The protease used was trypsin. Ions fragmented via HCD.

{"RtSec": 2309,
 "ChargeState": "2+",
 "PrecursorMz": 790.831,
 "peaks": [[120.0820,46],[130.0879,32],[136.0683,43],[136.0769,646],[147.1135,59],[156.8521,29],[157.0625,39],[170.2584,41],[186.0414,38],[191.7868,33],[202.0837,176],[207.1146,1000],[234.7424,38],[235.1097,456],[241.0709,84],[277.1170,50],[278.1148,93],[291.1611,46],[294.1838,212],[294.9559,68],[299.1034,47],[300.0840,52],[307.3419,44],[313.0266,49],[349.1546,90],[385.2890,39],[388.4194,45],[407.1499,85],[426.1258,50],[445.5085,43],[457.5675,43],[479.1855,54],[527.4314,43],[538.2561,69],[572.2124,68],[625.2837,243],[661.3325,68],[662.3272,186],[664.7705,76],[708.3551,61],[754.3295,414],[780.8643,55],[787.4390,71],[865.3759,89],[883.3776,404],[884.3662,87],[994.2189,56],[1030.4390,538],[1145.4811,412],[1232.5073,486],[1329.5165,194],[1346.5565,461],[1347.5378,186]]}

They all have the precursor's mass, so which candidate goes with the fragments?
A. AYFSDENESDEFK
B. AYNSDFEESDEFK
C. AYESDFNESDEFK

B, i.e. AYNSDFEESDEFK.

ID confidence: 0.99
Ions assigned: 147.11 [y1], 294.18 [y2], 538.26 [y4], 625.28 [y5], 754.33 [y6], 883.38 [y7], 1030.44 [y8], 1145.48 [y9], 1232.51 [y10], 1346.56 [y11], 235.11 [b2], 349.15 [b3], 130.09 [y1-NH3], 865.38 [y7-H2O], 1329.52 [y11-NH3], 664.77 [y11-H2O++], 207.11 [a2], 202.08 [internal NS], 278.11 [internal YN], 479.19 [internal SDFE], 120.08 [imm(F)], 136.08 [imm(Y)]